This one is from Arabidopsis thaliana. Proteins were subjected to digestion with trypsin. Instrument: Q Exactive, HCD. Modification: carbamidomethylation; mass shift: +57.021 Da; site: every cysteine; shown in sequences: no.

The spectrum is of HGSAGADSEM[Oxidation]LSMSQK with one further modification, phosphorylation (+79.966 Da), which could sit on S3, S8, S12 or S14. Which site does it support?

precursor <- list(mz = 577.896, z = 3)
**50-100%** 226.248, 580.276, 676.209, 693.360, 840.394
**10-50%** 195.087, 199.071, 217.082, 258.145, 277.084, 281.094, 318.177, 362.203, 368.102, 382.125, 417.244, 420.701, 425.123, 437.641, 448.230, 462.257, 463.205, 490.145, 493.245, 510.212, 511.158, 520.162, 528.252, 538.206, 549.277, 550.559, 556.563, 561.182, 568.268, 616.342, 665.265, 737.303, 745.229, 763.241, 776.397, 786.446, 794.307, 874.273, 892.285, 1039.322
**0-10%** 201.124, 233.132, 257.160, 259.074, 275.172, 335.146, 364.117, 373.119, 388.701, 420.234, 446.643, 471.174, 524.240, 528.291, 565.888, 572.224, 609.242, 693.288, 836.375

S3 carries the modification: HGS[Phospho]AGADSEM[Oxidation]LSMSQK. Checked against b5+ at 490.145, b6+ at 561.182 and b7+ at 676.209: S3 fits, no fit for S8. A modification at S3 accounts for y5+ at 580.276, b7+ at 676.209 and y6+ at 693.360, whereas one at S12 does not. Placement on S3 fits y5+ at 580.276, b7+ at 676.209 and y6+ at 693.360; placement on S14 does not.

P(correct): 99%
Annotation: 275.172: y2+, 362.203: y3+, 493.245: y4+, 580.276: y5+, 693.360: y6+, 840.394: y7+, 420.701: y7++, 195.087: b2+, 490.145: b5+, 561.182: b6+, 281.094: b6++, 676.209: b7+, 763.241: b8+, 382.125: b8++, 892.285: b9+, 446.643: b9++, 1039.322: b10+, 520.162: b10++, 257.160: y2-H2O+, 258.145: y2-NH3+, 776.397: y7-CH4SO+, 388.701: y7-CH4SO++, 335.146: b4-H3PO4+, 463.205: b6-H3PO4+, 665.265: b8-H3PO4+, 745.229: b8-H2O+, 373.119: b8-H2O++, 794.307: b9-H3PO4+, 874.273: b9-H2O+, 437.641: b9-H2O++, 471.174: b10-H3PO4++, 511.158: b10-H2O++, 556.563: prec-CH4SO+++, 572.224: prec-NH3+++, 199.071: internal-SE-H2O, 201.124: internal-LS, 217.082: internal-SE, 259.074: internal-EM[Oxidation]-H2O, 277.084: internal-EM[Oxidation], 364.117: internal-SEM[Oxidation]